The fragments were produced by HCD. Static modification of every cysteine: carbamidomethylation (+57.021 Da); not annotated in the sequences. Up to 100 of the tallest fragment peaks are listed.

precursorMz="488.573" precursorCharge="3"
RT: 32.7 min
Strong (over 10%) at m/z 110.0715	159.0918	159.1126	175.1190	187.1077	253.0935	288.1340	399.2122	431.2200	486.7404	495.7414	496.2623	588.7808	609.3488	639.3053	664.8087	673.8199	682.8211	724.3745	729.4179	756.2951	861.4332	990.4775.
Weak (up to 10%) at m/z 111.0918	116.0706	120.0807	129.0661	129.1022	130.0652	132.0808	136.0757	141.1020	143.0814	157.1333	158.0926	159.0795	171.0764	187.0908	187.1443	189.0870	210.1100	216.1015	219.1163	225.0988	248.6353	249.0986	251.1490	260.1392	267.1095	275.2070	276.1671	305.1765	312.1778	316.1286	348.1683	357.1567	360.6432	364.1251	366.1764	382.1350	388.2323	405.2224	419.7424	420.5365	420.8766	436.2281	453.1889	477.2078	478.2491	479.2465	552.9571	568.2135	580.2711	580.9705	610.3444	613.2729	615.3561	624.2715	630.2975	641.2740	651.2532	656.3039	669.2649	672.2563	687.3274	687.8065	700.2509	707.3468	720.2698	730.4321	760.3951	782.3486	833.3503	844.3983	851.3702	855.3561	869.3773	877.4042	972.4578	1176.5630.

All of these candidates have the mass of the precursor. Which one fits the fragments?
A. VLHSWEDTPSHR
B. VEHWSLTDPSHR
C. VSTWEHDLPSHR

VSTWEHDLPSHR, option C. In terms of matched b and y ions, the counts are 6 for A, 7 for B and 18 for C.

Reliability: secure
Fragment matches: {"imm. H": 110.0715, "y_1-17": 158.0926, "imm. W": 159.0918, "a_2": 159.1126, "internal ST-18": 171.0764, "y_1": 175.1190, "b_2": 187.1077, "internal ST": 189.0870, "internal SH": 225.0988, "y_4^2+": 248.6353, "internal EH-18": 249.0986, "internal HD": 253.0935, "internal TW-28": 260.1392, "internal EH": 267.1095, "internal TW": 288.1340, "y_5^2+": 305.1765, "y_2": 312.1778, "internal WE": 316.1286, "internal EHD-18": 364.1251, "internal HDL": 366.1764, "internal EHD": 382.1350, "y_3": 399.2122, "y_7^2+": 431.2200, "internal WEH": 453.1889, "y_4-18": 478.2491, "y_8-18^2+": 486.7404, "y_8^2+": 495.7414, "y_4": 496.2623, "internal WEHD": 568.2135, "y_9-17^2+": 580.2711, "y_9^2+": 588.7808, "y_5": 609.3488, "y_10-18^2+": 630.2975, "y_10^2+": 639.3053, "y_11-18^2+": 673.8199, "y_11^2+": 682.8211, "y_6-17": 707.3468, "y_6": 724.3745, "y_7-17": 844.3983, "b_7": 855.3561, "y_7": 861.4332, "y_8-18": 972.4578, "y_8": 990.4775, "y_9": 1176.5630}